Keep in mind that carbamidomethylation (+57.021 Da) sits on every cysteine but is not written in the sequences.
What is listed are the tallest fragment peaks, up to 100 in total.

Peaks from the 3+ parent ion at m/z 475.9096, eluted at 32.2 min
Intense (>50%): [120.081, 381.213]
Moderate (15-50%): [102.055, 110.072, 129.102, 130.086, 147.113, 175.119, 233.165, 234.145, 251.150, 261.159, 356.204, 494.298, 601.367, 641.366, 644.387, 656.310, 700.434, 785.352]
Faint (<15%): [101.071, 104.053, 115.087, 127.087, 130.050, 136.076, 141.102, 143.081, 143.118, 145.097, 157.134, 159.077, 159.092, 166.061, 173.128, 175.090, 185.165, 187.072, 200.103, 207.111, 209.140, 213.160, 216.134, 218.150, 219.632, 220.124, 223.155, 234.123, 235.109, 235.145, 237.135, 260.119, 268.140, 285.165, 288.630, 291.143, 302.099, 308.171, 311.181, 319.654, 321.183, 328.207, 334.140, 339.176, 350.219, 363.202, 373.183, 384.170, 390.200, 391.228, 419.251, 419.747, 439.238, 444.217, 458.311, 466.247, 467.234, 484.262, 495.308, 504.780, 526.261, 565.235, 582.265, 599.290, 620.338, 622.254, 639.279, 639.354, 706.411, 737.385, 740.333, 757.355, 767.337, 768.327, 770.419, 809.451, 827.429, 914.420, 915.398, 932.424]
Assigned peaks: y1 +K (147.113), y2 +S (234.145), y3 +F (381.213), y4 +I (494.298), y5 +F (641.366), y5++ (321.183), y7 +GE (827.429), b2 +QR (285.165), b3 +A (356.204), b4 +Q (484.262), b5 +D (599.290), b6 +G (656.310), b7 +E (785.352), b8 +F (932.424), y1-H2O (129.102), y1-NH3 (130.086), y2-H2O (216.134), y3-H2O (363.202), b2-NH3 (268.140), b3-NH3 (339.176), b4-H2O (466.247), b4-NH3 (467.234), b4-NH3++ (234.123), b5-NH3 (582.265), b5-H2O++ (291.143), b6-NH3 (639.279), b6-H2O++ (319.654), b7-H2O (767.337), b7-NH3 (768.327), b7-H2O++ (384.170), b8-NH3 (915.398), a1 (101.071), a3 (328.207), a7 (757.355), internal GE-CO (159.077), internal GE (187.072), internal AQ (200.103), internal FS-CO (207.111), internal FI-CO (233.165), internal FS (235.109), internal FI (261.159), internal DGE (302.099), internal GEF (334.140), internal EFI (390.200), imm E (102.055), imm F (120.081)
Proposed peptides:
1) QRAQDGEFIFSK (confidence 0.99)
Modifications: none
Monoisotopic mass: 1424.7048 Da
Precursor error: +1.5 ppm
Explained intensity: 61%
Bonds covered: 10 of 11
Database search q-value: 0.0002
Source protein: Prostaglandin F2 receptor negative regulator (Ptgfrn, Q9WV91)
Location: 481-492
Taxon: Mus musculus
Neutral mass: 1424.707 Da

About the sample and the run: The study covers Homo sapiens and Mus musculus. The sample: strain: 4T1 (breast cancer cell line); material: exosomes from cell culture supernatant; extract: sequential ultracentrifugation, tryptic digest. Peptides were generated by digestion with trypsin. Precursor fragmentation: HCD.